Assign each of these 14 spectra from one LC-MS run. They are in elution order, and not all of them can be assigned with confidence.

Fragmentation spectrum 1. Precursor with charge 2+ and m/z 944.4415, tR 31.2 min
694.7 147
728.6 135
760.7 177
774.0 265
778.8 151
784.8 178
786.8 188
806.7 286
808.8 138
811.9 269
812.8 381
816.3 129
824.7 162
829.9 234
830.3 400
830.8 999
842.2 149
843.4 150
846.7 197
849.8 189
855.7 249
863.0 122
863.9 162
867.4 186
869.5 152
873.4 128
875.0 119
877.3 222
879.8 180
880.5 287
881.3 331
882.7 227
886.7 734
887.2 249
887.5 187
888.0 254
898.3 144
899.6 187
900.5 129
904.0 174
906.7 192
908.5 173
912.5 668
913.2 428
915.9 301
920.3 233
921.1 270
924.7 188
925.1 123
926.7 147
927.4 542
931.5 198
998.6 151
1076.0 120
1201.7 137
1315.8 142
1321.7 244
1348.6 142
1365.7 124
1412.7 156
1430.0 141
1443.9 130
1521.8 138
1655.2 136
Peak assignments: 1321.7 is y12, 843.4 is y15(2+) +INH, 886.7 is y16(2+) +S, 908.5 is b9
Proposed peptides:
1. DSINHLGGNNM[Oxidation]M[Oxidation]LPQSK, probability 90%
Modifications: oxidation on M11 and oxidation on M12 | Calculated mass: 1886.8615 Da | Backbone bonds with an ion: 4 of 16 | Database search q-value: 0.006 | Precursor neutral mass: 1886.868 Da | Residues the ladder does not order: I3-H5, L6-N9, N10-K17

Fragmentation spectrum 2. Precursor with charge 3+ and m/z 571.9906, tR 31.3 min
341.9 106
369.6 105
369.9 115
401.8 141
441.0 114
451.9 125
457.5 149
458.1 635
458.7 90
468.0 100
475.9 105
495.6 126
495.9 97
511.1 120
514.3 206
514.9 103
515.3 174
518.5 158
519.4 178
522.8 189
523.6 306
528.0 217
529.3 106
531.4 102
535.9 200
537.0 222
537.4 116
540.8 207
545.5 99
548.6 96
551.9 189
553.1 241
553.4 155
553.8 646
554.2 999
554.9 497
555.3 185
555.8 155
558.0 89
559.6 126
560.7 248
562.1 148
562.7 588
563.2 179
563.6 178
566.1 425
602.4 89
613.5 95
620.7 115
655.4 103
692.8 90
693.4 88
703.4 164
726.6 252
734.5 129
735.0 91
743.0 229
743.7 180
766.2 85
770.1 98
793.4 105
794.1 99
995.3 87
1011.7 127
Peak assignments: 703.4 is y6, 793.4 is y14(2+), 1011.7 is b10, 735.0 is b14(2+), 523.6 is b15(3+) +V, 566.1 is precursor-H2O(3+)
Proposed peptides:
1. GAENKLVAEVKNTNVK, probability 90%
Modifications: none | Calculated mass: 1712.9421 Da | Backbone bonds with an ion: 4 of 15 | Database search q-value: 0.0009 | Precursor neutral mass: 1712.950 Da | Residues the ladder does not order: G1-A2, E3-V10, K11-N14

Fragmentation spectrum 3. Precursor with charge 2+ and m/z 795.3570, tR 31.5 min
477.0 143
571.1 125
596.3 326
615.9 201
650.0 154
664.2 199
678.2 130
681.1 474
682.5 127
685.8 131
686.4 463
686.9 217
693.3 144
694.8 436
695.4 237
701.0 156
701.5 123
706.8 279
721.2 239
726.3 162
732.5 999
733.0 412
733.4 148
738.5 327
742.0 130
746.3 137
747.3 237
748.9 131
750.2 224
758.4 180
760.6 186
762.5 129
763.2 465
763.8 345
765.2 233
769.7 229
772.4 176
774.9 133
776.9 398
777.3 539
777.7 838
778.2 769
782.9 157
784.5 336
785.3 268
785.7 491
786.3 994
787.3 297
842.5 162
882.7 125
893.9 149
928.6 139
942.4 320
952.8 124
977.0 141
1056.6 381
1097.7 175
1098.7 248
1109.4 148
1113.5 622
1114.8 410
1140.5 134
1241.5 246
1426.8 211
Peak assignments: 596.3 is y6, 942.4 is y9 +TNM, 1056.6 is y10 +N, 1113.5 is y11 +G, 1241.5 is y12 +Q, 694.8 is y13(2+) +F, 1140.5 is b10-NH3, 786.3 is precursor-H2O(2+)
Proposed peptides:
1. SNFQGNTNMYGSAAK, probability 99%
Modifications: none | Calculated mass: 1588.6940 Da | Backbone bonds with an ion: 6 of 14 | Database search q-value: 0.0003 | Precursor neutral mass: 1588.699 Da | Residues the ladder does not order: S1-N2, T7-M9, Y10-K15

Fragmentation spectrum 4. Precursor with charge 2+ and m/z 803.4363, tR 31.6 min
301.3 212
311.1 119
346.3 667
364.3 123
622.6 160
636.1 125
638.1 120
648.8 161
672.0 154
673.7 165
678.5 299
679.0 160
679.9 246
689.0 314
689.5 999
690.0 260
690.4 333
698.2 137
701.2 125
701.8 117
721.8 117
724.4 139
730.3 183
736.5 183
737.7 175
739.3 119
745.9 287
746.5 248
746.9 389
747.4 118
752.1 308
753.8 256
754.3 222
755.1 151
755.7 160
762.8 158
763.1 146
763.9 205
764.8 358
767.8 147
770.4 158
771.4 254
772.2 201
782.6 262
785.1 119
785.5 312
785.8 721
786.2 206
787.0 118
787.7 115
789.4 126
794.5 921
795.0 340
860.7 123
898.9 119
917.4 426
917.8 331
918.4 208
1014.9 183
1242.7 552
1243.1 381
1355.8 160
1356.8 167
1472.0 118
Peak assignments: 346.3 is y3 +QAK, 917.4 is y9, 1242.7 is y12 +PLD, 1355.8 is y13 +L, 678.5 is y13(2+), 364.3 is b3 +HIL, 689.5 is b6 +PLD, 794.5 is precursor-H2O(2+), 1356.8 is y13 isotope
Proposed peptides:
1. HILPLDPSKDSGQAK, probability 90%
Modifications: none | Calculated mass: 1604.8522 Da | Backbone bonds with an ion: 4 of 14 | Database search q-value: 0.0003 | Precursor neutral mass: 1604.858 Da | Residues the ladder does not order: H1-I2, P4-D6, P7-G12, Q13-K15

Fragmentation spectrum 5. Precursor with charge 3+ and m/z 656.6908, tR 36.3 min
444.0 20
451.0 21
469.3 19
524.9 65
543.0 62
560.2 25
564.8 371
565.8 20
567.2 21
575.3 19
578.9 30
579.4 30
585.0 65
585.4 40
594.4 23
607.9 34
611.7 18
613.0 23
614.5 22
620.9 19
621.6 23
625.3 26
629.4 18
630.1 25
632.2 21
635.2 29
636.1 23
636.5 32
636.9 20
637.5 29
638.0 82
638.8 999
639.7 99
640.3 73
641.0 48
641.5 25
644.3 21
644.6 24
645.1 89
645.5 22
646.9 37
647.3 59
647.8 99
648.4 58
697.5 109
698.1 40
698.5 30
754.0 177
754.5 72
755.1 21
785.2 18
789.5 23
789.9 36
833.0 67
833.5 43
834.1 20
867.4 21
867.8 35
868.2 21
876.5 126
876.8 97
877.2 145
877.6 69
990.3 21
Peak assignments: 697.5 is y12(2+), 754.0 is y13(2+) +L, 876.5 is y16(2+) +SSA
Proposed peptides:
1. SESSALNNVENVVKPRPK, probability 90%
Modifications: none | Calculated mass: 1967.0436 Da | Backbone bonds with an ion: 3 of 17 | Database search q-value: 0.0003 | Precursor neutral mass: 1967.051 Da | Residues the ladder does not order: S1-E2, S3-A5, N7-K18

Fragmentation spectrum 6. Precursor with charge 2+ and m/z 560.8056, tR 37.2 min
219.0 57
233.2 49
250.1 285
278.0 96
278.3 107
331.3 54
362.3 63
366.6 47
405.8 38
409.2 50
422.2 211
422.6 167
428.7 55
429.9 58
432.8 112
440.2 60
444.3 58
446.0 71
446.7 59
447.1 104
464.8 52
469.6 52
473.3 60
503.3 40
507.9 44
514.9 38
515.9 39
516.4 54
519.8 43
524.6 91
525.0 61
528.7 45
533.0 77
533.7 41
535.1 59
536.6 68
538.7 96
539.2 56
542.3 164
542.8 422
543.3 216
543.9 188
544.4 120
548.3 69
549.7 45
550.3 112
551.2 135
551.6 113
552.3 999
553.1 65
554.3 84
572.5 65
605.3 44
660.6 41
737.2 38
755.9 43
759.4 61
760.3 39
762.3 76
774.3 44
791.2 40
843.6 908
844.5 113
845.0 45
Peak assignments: 362.3 is y3 +SQK, 843.6 is y8, 422.2 is y8(2+), 278.3 is b2 +NY, 759.4 is b7, 250.1 is a2, 551.6 is precursor-H2O(2+), 760.3 is b7 isotope, 844.5 is y8 isotope
Proposed peptides:
1. NYPISIASQK, probability 85%
Modifications: none | Calculated mass: 1119.5924 Da | Backbone bonds with an ion: 2 of 9 | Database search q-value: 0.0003 | Precursor neutral mass: 1119.597 Da | Residues the ladder does not order: N1-Y2, P3-A7, S8-K10

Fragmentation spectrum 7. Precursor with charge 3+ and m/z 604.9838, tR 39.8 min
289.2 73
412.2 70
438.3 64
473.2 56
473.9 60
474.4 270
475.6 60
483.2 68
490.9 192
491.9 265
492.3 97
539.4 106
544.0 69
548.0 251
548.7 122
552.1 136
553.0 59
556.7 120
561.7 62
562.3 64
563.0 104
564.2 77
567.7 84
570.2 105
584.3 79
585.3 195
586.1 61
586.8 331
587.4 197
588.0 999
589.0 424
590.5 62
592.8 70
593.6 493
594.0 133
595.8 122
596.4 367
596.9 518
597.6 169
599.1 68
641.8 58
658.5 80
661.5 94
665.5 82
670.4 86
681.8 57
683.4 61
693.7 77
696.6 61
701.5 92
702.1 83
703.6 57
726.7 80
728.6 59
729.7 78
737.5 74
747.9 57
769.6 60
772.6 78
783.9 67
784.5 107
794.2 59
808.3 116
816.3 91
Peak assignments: 289.2 is y2 +NR, 474.4 is y4 +GQ, 670.4 is b14(2+), 585.3 is y5-NH3, 490.9 is b11-H2O(2+), 548.0 is b12-H2O(2+), 661.5 is b14-H2O(2+), 701.5 is y6 or y14(2+)
Proposed peptides:
1. LNLAANSGSGLNVQGQNR, probability 90%
Modifications: none | Calculated mass: 1811.9238 Da | Backbone bonds with an ion: 2 of 17 | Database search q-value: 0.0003 | Precursor neutral mass: 1811.930 Da | Residues the ladder does not order: L1-Q14, G15-Q16, N17-R18

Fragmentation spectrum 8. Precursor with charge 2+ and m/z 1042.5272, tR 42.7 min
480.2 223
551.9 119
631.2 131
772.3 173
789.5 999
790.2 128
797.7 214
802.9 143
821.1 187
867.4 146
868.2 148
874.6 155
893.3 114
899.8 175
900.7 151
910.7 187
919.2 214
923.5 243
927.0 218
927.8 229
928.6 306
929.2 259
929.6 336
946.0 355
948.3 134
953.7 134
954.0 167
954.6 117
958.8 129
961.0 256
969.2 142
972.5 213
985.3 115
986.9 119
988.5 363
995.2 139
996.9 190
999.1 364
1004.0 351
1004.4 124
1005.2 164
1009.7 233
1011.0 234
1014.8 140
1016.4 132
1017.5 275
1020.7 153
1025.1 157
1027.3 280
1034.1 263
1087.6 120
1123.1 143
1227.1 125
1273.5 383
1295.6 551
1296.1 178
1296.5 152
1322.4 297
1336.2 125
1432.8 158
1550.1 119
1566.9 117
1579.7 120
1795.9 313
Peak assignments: 1295.6 is y11, 802.9 is y14(2+) +PPD, 929.6 is y16(2+) +PR, 480.2 is b4, 789.5 is b7 +PPD, 1566.9 is b13, 1795.9 is b16 +GGD, 923.5 is y8-NH3
Proposed peptides:
1. ILPRPPDNQLC[Carbamidomethyl]YVGGDNR, probability 90%
Modifications: carbamidomethylation on C11 | Calculated mass: 2083.0269 Da | Backbone bonds with an ion: 5 of 17 | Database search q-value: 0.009 | Precursor neutral mass: 2083.040 Da | Residues the ladder does not order: P3-R4, P5-D7, N8-V13, G14-D16, N17-R18

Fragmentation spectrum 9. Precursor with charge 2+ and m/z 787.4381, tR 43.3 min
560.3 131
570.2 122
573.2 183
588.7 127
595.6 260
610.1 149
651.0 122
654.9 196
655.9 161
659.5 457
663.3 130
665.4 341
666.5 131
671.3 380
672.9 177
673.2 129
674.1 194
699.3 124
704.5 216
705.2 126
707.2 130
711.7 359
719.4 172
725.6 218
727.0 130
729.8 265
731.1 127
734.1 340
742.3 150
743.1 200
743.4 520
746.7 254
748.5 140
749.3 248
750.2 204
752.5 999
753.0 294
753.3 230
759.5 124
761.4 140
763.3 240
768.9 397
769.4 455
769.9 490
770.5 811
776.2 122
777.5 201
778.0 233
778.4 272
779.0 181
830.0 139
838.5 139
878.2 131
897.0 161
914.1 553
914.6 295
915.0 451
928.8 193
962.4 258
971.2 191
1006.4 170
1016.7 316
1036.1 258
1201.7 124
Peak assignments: 659.5 is y6, 1016.7 is y9 +IDE, 1201.7 is y11 +GK, 665.4 is y13(2+) +GA, 671.3 is b7, 778.4 is precursor-H2O(2+)
Proposed peptides:
1. LMGAGKIDEATQLVK, probability 99%
Modifications: none | Calculated mass: 1572.8545 Da | Backbone bonds with an ion: 5 of 14 | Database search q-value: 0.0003 | Precursor neutral mass: 1572.862 Da | Residues the ladder does not order: L1-M2, G3-A4, G5-K6, D8-E9, A10-K15

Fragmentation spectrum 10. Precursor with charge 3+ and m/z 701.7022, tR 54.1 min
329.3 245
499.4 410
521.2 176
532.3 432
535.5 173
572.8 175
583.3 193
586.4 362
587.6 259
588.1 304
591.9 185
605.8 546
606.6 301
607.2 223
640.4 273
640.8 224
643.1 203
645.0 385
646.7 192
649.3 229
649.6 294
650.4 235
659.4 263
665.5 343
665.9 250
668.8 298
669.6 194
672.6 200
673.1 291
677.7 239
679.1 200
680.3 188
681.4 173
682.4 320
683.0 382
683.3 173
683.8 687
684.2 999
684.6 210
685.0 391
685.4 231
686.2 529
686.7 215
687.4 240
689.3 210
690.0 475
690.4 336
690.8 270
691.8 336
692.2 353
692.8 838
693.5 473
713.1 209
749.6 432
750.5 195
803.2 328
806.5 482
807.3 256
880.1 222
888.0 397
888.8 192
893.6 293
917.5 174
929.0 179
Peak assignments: 329.3 is y3 +GPR, 499.4 is y5 +GL, 586.4 is y6 +S, 749.6 is y7 +Y, 806.5 is y8 +G, 893.6 is y9 +S, 532.3 is y11(2+) +GL, 605.8 is b11(2+), 649.6 is b12(2+) +S, 803.2 is b15(2+) +GYS, 888.0 is b17(2+) +GL, 750.5 is y7 isotope
Proposed peptides:
1. LDQGREDLIGLSGYSGLGPR, probability 90%
Modifications: none | Calculated mass: 2102.0756 Da | Backbone bonds with an ion: 7 of 19 | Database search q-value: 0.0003 | Precursor neutral mass: 2102.085 Da | Residues the ladder does not order: L1-I9, G10-L11, G16-L17, G18-R20

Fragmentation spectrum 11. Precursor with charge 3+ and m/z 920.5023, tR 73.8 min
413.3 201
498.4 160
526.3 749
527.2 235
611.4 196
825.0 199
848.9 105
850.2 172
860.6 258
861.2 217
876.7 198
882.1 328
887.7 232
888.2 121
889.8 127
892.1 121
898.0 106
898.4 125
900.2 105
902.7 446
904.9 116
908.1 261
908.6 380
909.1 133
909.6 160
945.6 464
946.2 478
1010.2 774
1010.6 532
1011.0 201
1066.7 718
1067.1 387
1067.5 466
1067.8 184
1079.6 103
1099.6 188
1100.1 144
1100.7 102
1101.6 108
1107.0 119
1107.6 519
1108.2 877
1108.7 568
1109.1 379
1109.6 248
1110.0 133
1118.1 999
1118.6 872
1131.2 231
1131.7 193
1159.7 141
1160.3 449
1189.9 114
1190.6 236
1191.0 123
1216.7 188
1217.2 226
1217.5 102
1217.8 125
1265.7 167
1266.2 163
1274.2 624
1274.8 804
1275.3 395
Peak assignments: 876.7 is y8, 825.0 is y16(2+), 860.6 is y17(2+) +A, 945.6 is y19(2+) +GI, 1010.2 is y20(2+) +E, 1066.7 is y21(2+) +I, 1131.2 is y22(2+) +E, 1159.7 is y23(2+) +G, 1217.2 is y24(2+) +N, 1274.2 is y25(2+) +D, 887.7 is y26(3+) +L, 611.4 is b6-NH3
Proposed peptides:
1. VLDNGEIEGIAALVSSLDSAGKINFVK, probability 90%
Modifications: none | Calculated mass: 2758.4753 Da | Backbone bonds with an ion: 11 of 26 | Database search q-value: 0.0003 | Precursor neutral mass: 2758.485 Da | Residues the ladder does not order: G9-I10, A12-S19, A20-K27

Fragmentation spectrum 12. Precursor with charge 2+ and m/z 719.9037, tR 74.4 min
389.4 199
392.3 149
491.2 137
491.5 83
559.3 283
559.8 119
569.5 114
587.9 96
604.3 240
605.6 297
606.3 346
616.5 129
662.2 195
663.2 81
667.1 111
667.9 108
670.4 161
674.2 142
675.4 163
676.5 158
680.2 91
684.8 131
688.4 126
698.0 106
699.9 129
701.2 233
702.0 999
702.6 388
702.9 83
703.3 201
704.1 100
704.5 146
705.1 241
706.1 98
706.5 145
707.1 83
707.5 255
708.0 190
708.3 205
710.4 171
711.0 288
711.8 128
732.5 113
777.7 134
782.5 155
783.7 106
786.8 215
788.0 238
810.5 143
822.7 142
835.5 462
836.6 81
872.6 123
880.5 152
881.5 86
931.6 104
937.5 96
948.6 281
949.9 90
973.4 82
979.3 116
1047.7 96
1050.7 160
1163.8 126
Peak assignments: 389.4 is y3 +ITR, 559.3 is y5 +GL, 688.4 is y6 +E, 835.5 is y7 +F, 948.6 is y8 +I, 1047.7 is y9 +V, 606.3 is y10(2+) +Y, 392.3 is b3 +DLY, 491.2 is b4 +V, 604.3 is b5 +I, 880.5 is b7 +FE, 937.5 is b8 +G, 1050.7 is b9 +L, 1163.8 is b10 +I, 711.0 is precursor-H2O(2+), 836.6 is y7 isotope, 881.5 is b7 isotope
Proposed peptides:
1. DLYVIFEGLITR, probability 99%
Modifications: none | Calculated mass: 1437.7868 Da | Backbone bonds with an ion: 9 of 11 | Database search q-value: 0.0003 | Precursor neutral mass: 1437.793 Da | Residues the ladder does not order: D1-L2, T11-R12

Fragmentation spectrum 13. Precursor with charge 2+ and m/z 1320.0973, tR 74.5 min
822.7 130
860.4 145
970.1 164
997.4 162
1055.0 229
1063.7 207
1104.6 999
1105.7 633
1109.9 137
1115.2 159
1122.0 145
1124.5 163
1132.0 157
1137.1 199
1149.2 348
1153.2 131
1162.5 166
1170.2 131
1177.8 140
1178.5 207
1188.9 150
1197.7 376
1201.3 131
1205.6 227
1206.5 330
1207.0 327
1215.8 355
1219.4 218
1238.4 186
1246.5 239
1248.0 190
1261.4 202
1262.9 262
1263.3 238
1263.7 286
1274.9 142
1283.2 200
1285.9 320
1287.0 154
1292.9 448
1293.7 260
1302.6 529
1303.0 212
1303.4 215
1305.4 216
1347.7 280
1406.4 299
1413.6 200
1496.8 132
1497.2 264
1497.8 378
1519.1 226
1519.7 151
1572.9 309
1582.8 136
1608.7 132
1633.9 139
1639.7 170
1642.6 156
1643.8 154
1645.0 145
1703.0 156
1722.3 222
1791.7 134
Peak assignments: 860.4 is y11, 1104.6 is y13 +PF, 1205.6 is y14 +T, 1292.9 is y15 +S, 1496.8 is y17 +GF, 822.7 is y18(2+) +F, 1347.7 is b12, 1105.7 is y13 isotope, 1293.7 is y15 isotope
Proposed peptides:
1. SADDIFAEFFGFSTPFGGGGGGTGGQR, probability 60%
Precursor neutral mass: 2638.180 Da

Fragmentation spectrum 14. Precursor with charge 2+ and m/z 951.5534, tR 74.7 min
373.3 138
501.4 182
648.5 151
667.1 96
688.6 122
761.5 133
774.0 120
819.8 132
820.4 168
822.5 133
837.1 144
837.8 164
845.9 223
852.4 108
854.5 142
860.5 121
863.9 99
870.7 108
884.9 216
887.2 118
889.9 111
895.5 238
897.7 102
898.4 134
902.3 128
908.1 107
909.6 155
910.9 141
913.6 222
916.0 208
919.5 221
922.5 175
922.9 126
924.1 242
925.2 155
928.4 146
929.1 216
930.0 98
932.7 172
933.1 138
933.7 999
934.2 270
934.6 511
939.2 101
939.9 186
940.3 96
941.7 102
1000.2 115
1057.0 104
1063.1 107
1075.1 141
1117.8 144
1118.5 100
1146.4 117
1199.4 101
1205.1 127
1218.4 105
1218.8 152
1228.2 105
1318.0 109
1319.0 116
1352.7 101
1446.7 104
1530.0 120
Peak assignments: 373.3 is y3 +IIK, 501.4 is y4 +Q, 648.5 is y5 +F, 761.5 is y6 +L, 860.5 is y7 +V, 1117.8 is y9 +QE, 1318.0 is y11 +SL, 913.6 is b8, 1530.0 is b13
Proposed peptides:
1. TLLEQSLQEVLFQIIK, probability 90%
Modifications: none | Calculated mass: 1901.0874 Da | Backbone bonds with an ion: 8 of 15 | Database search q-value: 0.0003 | Precursor neutral mass: 1901.092 Da | Residues the ladder does not order: T1-Q5, S6-L7, I14-K16

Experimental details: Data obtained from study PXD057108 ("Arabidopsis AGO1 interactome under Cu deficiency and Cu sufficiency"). Species sampled: Arabidopsis thaliana. The study searches for proteins interacting with ARGONAUTE 1 (AGO1) in Arabidopsis seedlings grown under copper deficiency or copper sufficiency. Twin-Strep-tagged AGO1 complexes from independent transgenic lines were affinity purified and identified by tandem MS, with a TST-GFP line as a control for nonspecific binding. The protease here was trypsin. MS instrument: Orbitrap Fusion | fragmentation: CID. MS2 resolution: low (0.5 m/z tolerance).